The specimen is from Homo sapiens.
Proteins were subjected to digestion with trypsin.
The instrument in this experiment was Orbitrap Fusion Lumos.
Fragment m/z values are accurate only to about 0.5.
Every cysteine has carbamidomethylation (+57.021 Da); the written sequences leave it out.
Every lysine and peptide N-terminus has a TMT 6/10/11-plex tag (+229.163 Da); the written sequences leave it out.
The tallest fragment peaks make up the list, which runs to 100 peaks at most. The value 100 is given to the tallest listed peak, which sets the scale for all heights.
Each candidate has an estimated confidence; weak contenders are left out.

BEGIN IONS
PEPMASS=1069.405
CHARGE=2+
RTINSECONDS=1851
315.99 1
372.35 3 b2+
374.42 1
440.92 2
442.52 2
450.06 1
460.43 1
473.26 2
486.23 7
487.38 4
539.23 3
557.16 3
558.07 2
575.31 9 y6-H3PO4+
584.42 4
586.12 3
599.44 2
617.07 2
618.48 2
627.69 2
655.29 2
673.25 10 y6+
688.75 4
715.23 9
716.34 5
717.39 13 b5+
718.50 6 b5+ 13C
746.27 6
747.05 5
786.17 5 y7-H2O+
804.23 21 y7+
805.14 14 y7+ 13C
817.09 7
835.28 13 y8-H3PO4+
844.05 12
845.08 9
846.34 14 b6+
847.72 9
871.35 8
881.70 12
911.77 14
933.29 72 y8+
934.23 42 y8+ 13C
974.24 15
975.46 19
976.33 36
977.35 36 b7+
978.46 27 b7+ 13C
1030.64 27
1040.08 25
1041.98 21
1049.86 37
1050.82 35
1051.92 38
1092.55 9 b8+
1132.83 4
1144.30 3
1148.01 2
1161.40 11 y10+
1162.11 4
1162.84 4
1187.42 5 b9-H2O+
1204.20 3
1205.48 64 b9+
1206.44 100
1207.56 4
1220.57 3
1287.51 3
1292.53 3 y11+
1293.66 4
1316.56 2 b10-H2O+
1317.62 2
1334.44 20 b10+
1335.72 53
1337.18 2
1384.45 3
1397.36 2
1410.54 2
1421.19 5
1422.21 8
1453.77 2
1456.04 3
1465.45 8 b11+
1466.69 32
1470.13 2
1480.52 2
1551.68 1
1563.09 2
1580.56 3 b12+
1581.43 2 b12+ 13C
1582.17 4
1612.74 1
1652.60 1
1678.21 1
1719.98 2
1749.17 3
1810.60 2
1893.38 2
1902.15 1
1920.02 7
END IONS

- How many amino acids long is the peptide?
  17 amino acid residues.

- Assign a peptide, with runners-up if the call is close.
  AADTEEMDIEMDS[Phospho]GDEA (confidence 99%)

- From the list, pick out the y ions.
  y6, y7, y8, y10 and y11.

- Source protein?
  Methyl-CpG-binding domain protein 2 (MBD2, Q9UBB5), residues 395 to 411.